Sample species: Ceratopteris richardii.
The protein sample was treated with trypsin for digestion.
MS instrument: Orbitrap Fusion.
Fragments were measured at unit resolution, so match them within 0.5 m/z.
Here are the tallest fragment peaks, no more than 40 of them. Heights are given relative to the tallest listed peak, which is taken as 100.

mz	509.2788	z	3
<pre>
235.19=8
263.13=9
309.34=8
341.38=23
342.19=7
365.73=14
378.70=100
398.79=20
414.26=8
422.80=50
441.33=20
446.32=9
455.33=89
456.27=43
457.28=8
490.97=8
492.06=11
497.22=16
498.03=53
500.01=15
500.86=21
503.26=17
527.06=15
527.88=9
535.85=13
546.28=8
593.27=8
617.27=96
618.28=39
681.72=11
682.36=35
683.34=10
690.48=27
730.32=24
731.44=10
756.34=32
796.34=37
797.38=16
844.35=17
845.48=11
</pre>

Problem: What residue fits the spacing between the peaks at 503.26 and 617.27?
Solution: The gap equals 114.01 and corresponds to asparagine (N), which has a residue mass of 114.04.

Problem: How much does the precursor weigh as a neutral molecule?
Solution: (m/z − 1.00728) × 3 = 1524.815 Da.

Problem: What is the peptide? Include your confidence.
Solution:
* KVLDPENINENIK (99%)

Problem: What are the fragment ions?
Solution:
ion	m/z
y5	617.27
b8^2+	455.33
y7^2+	422.80
y5 13C	618.28
b7	796.34
b6	682.36
b12^2+ or y12-18^2+	690.48
y6	730.32
b7^2+	398.79
y7	844.35
y4	503.26
b7 13C	797.38
y6^2+	365.73
y9^2+	535.85
y7 13C	845.48
b6 13C	683.34
y6 13C	731.44
b8-18^2+	446.32
y10^2+	593.27
y5^2+	309.34

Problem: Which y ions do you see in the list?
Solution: y4, y5, y6, y7, y9 and y10.

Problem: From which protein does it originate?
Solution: Aminotransferase class I/classII large domain-containing protein (KP509_09G019400, A0A8T2U502), residues 5 to 17; number of other genes with the same peptide: 1.